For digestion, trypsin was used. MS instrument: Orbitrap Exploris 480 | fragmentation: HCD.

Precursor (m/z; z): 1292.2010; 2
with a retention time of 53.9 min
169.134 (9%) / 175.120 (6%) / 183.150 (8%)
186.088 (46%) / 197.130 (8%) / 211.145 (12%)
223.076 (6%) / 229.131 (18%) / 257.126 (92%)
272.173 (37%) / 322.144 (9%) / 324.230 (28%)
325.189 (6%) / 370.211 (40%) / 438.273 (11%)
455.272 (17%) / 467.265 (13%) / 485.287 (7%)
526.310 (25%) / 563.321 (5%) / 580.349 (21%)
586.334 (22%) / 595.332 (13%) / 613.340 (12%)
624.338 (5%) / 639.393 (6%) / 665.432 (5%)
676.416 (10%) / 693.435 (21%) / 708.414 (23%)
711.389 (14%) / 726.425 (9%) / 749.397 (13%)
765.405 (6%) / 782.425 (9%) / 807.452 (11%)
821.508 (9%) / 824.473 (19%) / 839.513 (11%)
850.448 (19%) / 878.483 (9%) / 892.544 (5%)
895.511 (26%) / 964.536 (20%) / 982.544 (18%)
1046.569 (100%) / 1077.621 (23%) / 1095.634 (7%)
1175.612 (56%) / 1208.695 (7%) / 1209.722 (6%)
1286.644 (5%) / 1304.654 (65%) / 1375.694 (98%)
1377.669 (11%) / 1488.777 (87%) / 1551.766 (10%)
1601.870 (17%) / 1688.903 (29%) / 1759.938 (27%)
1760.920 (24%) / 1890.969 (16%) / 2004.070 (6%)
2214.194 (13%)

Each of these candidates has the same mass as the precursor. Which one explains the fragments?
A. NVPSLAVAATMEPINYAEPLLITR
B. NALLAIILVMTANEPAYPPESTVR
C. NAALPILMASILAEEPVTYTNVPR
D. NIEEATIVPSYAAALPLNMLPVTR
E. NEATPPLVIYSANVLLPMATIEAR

Answer: C
How many b and y ions match? 2 for A, 2 for B, 27 for C, 1 for D and 1 for E.

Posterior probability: 0.99
Marked peaks:
169.134 int. PV-CO
175.120 y1
183.150 int. LP-CO
186.088 b2
197.130 int. PV
211.145 int. LP
229.131 a3
257.126 b3
272.173 y2
324.230 int. LPI
370.211 b4
455.272 int. PILM
467.265 b5
485.287 y4
526.310 int. PILMA
563.321 b6-NH3
580.349 b6
586.334 y5
613.340 int. PILMAS
693.435 b7
749.397 y6
807.452 b8-NH3
824.473 b8
850.448 y7
878.483 b9-NH3
895.511 b9
964.536 b10-H2O
982.544 b10
1046.569 y9
1077.621 b11-H2O
1095.634 b11
1175.612 y10
1286.644 y11-H2O
1304.654 y11
1375.694 y12
1488.777 y13
1601.870 y14
1688.903 y15
1759.938 y16
1890.969 y17
2004.070 y18
2214.194 y20